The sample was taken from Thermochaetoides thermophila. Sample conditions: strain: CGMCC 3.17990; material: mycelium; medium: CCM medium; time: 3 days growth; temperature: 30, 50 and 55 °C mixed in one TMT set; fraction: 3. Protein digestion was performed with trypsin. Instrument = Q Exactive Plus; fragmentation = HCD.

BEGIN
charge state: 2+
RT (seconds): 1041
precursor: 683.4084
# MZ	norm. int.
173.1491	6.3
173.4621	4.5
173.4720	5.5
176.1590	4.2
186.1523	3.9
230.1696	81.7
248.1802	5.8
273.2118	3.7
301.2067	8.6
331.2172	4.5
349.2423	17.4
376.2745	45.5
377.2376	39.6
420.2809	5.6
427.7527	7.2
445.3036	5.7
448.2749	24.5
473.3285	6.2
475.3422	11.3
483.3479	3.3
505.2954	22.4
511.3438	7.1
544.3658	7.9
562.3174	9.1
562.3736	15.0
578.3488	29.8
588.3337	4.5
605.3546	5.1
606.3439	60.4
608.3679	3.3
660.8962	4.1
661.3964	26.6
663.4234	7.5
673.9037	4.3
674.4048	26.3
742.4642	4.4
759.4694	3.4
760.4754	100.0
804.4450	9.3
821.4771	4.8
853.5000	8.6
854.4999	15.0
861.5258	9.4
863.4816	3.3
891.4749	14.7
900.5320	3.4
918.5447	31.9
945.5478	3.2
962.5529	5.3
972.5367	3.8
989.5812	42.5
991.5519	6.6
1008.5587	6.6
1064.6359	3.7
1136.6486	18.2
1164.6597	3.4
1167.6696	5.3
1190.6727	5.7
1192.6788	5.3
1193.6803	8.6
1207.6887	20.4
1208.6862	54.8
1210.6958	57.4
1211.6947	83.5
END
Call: [+229.1629]-FAGTPTSVK[+229.1629] - 0.99
Modifications: a TMT 6/10/11-plex tag on the N-terminus and a TMT 6/10/11-plex tag on K9; Chemical formula: C57[13C]8H106N12[15N]2O17; Monoisotopic mass: 1364.8069 Da; Mass error: -3.4 ppm; Explained intensity: 58%; From protein: D-lactate dehydrogenase (cytochrome) (CTHT_0073400, G0SHU4); Observed mass: 1364.802 Da
Fragment ions: 230.17 (tag ion); 349.24 (a1); 376.27 (y1); 377.24 (b1); 420.28 (a2); 448.27 (b2); 475.34 (y2); 505.30 (b3); 544.37 (y3-H2O); 562.37 (y3); 578.35 (a4); 588.33 (b4-H2O); 606.34 (b4); 663.42 (y4); 674.40 (precursor-H2O^2); 742.46 (y5-H2O); 760.48 (y5); 804.45 (b6); 861.53 (y6); 863.48 (a7); 891.47 (b7); 900.53 (y7-H2O); 918.54 (y7); 972.54 (b8-H2O); 989.58 (y8)